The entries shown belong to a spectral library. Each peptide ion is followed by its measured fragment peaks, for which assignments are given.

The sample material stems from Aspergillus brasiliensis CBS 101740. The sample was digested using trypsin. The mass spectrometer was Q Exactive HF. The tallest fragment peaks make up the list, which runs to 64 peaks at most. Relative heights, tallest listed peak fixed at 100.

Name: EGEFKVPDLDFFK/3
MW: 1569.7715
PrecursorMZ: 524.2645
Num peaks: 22
120.081 71 immonium F
121.616 10
129.102 100 y1-H2O
130.064 9
136.075 10
138.374 10
147.112 14 y1
158.853 12
169.061 11 b2-H2O
208.536 8
213.086 13 int PD
276.171 19 y2-H2O
294.182 13 y2
302.578 45
302.620 18
441.246 12 y3
556.273 18 y4
654.321 14
669.353 20 y5
672.328 22 b6-H2O
784.391 21 y6
881.439 40 y7
Confidence in the match: 99%

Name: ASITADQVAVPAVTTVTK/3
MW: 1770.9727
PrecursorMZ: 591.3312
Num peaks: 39
129.102 15 y1-H2O
136.076 9
140.105 8
141.102 18 int PA-CO
143.118 22 int VA-CO
147.112 14 y1
158.862 9
159.077 8 b2
159.092 8
159.112 9
169.097 28 int PA
171.113 18 int VA
175.120 15
187.145 9
248.160 13 y2
254.148 8 b3-H2O
268.165 17 int AVP
284.163 8
302.570 17
369.216 9
408.747 62 y8++
416.182 11
448.274 10 y4
452.248 19
549.321 19 y5
550.814 7
551.314 22
585.056 9
648.389 13 y6
687.334 14 b7
697.348 9
719.427 19 y7
768.382 13 b8-H2O
786.404 13 b8
816.480 100 y8
818.961 10
857.422 13
859.447 9
986.585 12 y10
Confidence in the match: 99%